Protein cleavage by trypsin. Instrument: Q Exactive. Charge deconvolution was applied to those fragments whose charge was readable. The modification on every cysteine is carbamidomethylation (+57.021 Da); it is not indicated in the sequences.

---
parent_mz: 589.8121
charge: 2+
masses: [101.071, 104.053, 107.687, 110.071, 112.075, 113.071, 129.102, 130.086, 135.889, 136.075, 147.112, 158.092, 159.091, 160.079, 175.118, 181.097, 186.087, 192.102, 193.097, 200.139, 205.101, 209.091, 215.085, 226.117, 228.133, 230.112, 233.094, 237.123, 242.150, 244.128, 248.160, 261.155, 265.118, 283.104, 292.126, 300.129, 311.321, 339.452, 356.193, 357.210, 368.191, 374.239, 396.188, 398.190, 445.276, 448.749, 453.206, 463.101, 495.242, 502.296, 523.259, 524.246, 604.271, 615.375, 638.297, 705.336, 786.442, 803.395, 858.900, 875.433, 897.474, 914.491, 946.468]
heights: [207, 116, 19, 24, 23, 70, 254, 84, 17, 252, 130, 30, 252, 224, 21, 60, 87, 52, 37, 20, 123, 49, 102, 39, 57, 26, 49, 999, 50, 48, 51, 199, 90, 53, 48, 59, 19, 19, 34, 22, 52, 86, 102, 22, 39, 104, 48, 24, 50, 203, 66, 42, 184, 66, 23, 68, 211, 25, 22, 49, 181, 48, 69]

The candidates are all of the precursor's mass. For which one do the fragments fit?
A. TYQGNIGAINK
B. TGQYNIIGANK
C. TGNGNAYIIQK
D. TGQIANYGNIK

Answer: A

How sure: confident, 99%
Assignments:
Q immonium 101.071
y1-H2O+ 129.102
y1-NH3+ 130.086
Y immonium 136.075
y1+ 147.112
int QG-CO 158.092
int QG 186.087
int NI-CO 200.139
int NI 228.133
a2+ 237.123
int IGA 242.150
y2-NH3+ 244.128
y2+ 261.155
b2+ 265.118
int YQ 292.126
int QGN 300.129
int NIGA 356.193
y3-NH3+ 357.210
y3+ 374.239
y4+ 445.276
y5+ 502.296
y6+ 615.375
y8+ 786.442
y9-NH3+ 897.474
y9+ 914.491